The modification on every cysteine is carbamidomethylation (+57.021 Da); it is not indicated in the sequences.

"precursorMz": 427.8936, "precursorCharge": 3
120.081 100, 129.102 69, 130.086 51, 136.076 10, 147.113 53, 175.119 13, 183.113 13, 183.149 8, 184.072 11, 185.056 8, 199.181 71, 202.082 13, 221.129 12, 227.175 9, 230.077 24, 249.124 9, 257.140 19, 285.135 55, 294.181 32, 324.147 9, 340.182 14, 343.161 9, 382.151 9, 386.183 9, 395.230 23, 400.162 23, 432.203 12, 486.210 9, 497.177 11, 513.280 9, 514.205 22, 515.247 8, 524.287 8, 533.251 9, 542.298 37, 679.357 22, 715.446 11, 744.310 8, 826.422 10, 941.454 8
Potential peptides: {"IINDFHFTFK": "confident"}
Modifications: none
Chemical formula: C63H88N14O15
Theoretical neutral mass: 1280.6554 Da
Error: +2.8 ppm
Share of listed intensity explained: 84%
Bonds covered: 8 of 9
Observed mass: 1280.659 Da
Order not shown by the fragments: none
Fragment assignments:
120.081,imm. F
129.102,y1-18
130.086,y1-17
147.113,y1
199.181,a2
202.082,ND-28 internal
221.129,FT-28 internal
227.175,b2
230.077,ND internal
249.124,FT internal
257.140,FH-28 internal
285.135,FH internal
294.181,y2
340.182,y5^2
343.161,IND internal
386.183,HFT internal
395.230,y3
400.162,DFH internal
432.203,FHF internal
514.205,NDFH internal
524.287,y4-18
533.251,FHFT internal
542.298,y4
679.357,y5
826.422,y6
941.454,y7

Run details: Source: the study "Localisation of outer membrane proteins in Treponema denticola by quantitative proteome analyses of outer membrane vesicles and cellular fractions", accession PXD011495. Origin (species): Treponema denticola ATCC 35405. Conditions of this sample: strain: ATCC 35405. Cleaved with trypsin. How were the spectra acquired? On Q Exactive, using HCD.